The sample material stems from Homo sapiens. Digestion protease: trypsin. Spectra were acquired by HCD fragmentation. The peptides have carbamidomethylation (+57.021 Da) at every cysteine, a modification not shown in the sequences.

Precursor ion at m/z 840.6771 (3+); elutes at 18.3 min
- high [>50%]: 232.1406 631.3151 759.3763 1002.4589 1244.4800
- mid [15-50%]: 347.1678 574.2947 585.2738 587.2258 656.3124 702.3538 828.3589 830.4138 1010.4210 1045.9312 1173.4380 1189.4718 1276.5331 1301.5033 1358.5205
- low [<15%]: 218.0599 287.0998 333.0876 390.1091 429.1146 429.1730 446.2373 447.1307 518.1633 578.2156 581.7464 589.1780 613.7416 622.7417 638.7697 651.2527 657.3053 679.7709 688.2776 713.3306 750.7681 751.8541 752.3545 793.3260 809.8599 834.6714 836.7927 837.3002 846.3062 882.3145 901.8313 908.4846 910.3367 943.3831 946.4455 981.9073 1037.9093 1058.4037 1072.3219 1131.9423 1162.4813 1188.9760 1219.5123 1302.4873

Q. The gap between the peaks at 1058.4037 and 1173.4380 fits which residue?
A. The step is 115.0343; aspartate (D) has residue mass 115.0269 and matches it.

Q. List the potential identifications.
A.
* RAAGGGDAGDDDDAGGCGDAGAGGAVN(deam)GR (prob. 99%)

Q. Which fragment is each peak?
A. 759.3763 y(9), 631.3151 y(7), 1002.4589 y(12), 232.1406 y(2), 1244.4800 b(14), 1173.4380 b(13), 830.4138 y(10), 1276.5331 y(15), 702.3538 y(8), 656.3124 b(8), 1358.5205 b(16), 1301.5033 b(15), 347.1678 y(3), 828.3589 b(10), 585.2738 b(7), 587.2258 b(13)++, 574.2947 y(6), 1162.4813 y(13), 446.2373 y(4), 834.6714 parent-H2O+++, 333.0876 CGD internal, 943.3831 b(11), 1058.4037 b(12), 390.1091 GCGD internal, 613.7416 b(14)-H2O++, 1219.5123 y(14), 651.2527 b(15)++, 622.7417 b(14)++, 638.7697 y(15)++, 578.2156 b(13)-H2O++, 679.7709 b(16)++, 837.3002 b(19)-NH3++, 287.0998 GGGD internal, 750.7681 b(17)-H2O++, 836.7927 b(19)-H2O++, 218.0599 GC internal, 713.3306 b(9), 581.7464 y(13)++

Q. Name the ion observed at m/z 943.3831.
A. m/z 943.3831 is identified as b(11), representing the first 11 residues (RAAGGGDAGDD), charge 1+.

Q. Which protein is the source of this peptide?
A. B-cell lymphoma/leukemia 11B (BCL11B, Q9C0K0), residues 626 to 654.

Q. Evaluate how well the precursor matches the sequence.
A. The deviation from the calculated m/z of 840.6727 is +5.2 ppm.